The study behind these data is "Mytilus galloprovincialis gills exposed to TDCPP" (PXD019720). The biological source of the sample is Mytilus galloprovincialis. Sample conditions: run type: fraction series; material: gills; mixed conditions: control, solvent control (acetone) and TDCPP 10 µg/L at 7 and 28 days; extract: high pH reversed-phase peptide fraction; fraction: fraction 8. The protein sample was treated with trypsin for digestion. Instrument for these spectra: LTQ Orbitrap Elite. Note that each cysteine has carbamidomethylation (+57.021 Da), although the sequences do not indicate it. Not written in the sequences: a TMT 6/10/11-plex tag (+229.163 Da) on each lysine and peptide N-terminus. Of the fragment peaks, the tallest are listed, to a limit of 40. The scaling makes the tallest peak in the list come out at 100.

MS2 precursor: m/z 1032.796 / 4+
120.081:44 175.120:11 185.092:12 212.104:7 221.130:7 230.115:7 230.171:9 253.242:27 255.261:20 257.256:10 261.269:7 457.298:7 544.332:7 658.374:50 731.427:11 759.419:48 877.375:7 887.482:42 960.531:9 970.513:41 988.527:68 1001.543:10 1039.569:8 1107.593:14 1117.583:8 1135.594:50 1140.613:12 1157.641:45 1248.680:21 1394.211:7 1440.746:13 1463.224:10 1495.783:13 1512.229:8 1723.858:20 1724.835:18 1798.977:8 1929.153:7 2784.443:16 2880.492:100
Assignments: y(1) +R = 175.120; y(10) = 1157.641; y(24) = 2880.492; y(24)(2+) = 1440.746; b(3) +LGG = 457.298; b(4) +S = 544.332; b(5) +N = 658.374; b(6) +T = 759.419; b(7) +Q = 887.482; b(8) +T = 988.527; b(9) +F = 1135.594; b(10) +L = 1248.680; y(9)-17 = 1039.569; y(10)-17 = 1140.613; b(8)-18 = 970.513; b(9)-18 = 1117.583; a(6) = 731.427; a(8) = 960.531; internal PS = 185.092; internal TQ-18 = 212.104; internal TQ = 230.115; immonium F = 120.081; cleaved tag = 230.171
Possible sequences: {"LGGSNTQTFLPSISTMQASYKANDTYPAPSPLRR": "90%"}
Modifications: only the fixed ones; Matched intensity: 75%; Bonds covered: 10 of 33; Protein match: Tektin (MGAL_10B026084, A0A8B6GHQ1); Organism: Mytilus galloprovincialis; Order not shown by the fragments: L1-G3, P11-D24, T25-R33